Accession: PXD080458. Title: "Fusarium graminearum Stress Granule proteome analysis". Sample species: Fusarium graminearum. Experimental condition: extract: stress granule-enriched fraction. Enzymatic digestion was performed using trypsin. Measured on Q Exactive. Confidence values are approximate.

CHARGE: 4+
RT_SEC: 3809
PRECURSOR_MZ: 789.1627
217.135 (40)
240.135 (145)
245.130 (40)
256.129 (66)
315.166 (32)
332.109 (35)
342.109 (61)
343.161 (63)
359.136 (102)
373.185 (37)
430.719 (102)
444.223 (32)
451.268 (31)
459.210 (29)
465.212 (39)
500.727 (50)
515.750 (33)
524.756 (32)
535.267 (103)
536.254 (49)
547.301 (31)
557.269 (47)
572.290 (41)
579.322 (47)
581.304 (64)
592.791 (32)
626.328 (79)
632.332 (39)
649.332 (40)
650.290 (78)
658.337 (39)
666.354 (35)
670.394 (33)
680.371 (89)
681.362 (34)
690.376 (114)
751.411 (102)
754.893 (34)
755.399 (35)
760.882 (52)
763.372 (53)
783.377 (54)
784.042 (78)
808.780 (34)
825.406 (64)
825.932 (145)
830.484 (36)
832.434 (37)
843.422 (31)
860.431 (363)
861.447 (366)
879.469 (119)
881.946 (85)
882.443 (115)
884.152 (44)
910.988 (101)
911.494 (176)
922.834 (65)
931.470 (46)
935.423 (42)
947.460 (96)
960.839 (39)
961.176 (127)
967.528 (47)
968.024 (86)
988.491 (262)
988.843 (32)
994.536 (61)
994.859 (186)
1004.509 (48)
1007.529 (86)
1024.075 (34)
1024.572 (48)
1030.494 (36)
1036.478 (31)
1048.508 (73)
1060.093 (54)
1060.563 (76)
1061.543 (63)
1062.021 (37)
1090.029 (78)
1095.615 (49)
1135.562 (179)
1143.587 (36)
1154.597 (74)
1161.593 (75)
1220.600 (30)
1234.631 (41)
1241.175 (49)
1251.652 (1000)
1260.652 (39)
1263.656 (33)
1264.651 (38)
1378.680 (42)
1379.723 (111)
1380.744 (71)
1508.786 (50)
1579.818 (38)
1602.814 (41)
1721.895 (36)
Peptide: ATTN(+0.98)DGLGPHAALLVAAAEKPFQQATQYIR
Chance of being right: 55%
Observed mass: 3152.622 Da
Explained peaks:
451.268  y3
579.322  y4
680.371  y5
751.411  y6
879.469  y7
1007.529  y8
1154.597  y9
1251.652  y10
626.328  y10(2+)
690.376  y11(2+)
1508.786  y12
754.893  y12(2+)
1579.818  y13
825.932  y14(2+)
1721.895  y15
861.447  y15(2+)
910.988  y16(2+)
967.528  y17(2+)
1024.075  y18(2+)
884.152  y25(3+)
960.839  y27(3+)
994.536  y28(3+)
1036.478  b11
1220.600  b13
1234.631  y10-NH3
681.362  y11-H2O(2+)
256.129  b3-H2O
658.337  b14-H2O(2+)
332.109  int TN(+0.98)D
343.161  int DGLG
373.185  int PFQ
755.399  y12(2+) isotope
911.494  y16(2+) isotope
961.176  y27(3+) isotope
968.024  y17(2+) isotope
1024.572  y18(2+) isotope